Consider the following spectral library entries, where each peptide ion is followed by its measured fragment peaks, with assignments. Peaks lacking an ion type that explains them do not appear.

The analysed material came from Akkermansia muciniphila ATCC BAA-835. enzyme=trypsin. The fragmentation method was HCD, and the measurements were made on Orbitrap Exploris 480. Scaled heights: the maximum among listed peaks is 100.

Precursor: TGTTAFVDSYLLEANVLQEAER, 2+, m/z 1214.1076
[175.12,19.6] y1; [343.16,20.2] b4-H2O; [375.20,21.9] y3; [414.20,38.6] b5-H2O; [432.21,19.1] b5; [504.24,22.8] y4; [561.27,37.8] b6-H2O; [579.28,28.9] b6; [632.30,30.8] y5; [660.34,22.4] b7-H2O
[678.35,16.2] b7; [745.38,46.9] y6; [844.46,20.2] y7; [958.49,45.3] y8; [1025.46,15.6] b10-H2O; [1029.53,82.6] y9; [1158.57,100.0] y10; [1271.66,89.7] y11; [1384.75,61.8] y12; [1634.85,26.0] y14
[1749.88,40.5] y15; [1848.95,21.8] y16
P(correct): 0.99

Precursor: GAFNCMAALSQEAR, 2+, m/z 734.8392
[101.07,6.1] a2; [120.08,76.0] imm(F); [175.12,12.9] y1; [218.06,8.9] internal NC; [246.16,12.6] y2; [262.12,20.4] internal FN; [276.13,7.6] b3; [349.10,4.5] internal NCM; [365.13,13.6] internal FNC; [375.20,7.0] y3
[476.16,9.1] b5-NH3; [493.19,6.2] b5; [503.26,11.6] y4; [590.29,59.6] y5; [607.20,6.8] b6-NH3; [678.23,7.5] b7-NH3; [703.37,53.8] y6; [774.41,94.3] y7; [845.45,100.0] y8; [976.49,63.2] y9
[1079.50,55.4] y10; [1176.52,9.5] y11-NH3; [1193.54,37.5] y11
P(correct): 0.99

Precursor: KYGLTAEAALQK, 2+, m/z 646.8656
[101.07,9.2] imm(Q); [101.11,6.4] a1; [129.10,100.0] y1-H2O; [130.09,7.1] y1-NH3; [136.08,7.2] imm(Y); [147.11,18.1] y1; [257.16,10.1] y2-H2O; [258.14,20.8] y2-NH3; [275.17,13.3] y2; [292.17,9.7] b2
[388.25,10.5] y3; [434.28,6.7] a4; [459.29,8.7] y4; [462.27,6.7] b4; [530.33,11.1] y5; [563.32,9.1] b5; [637.86,7.9] precursor-H2O²⁺; [638.35,21.6] precursor-NH3²⁺; [659.37,8.2] y6; [730.41,14.3] y7
[763.40,7.2] b7; [831.46,29.9] y8; [834.43,9.9] b8; [905.47,33.6] b9; [944.54,6.3] y9; [1001.56,55.4] y10; [1018.55,24.5] b10; [1146.62,10.4] b11; [1164.62,38.8] y11
P(correct): 0.99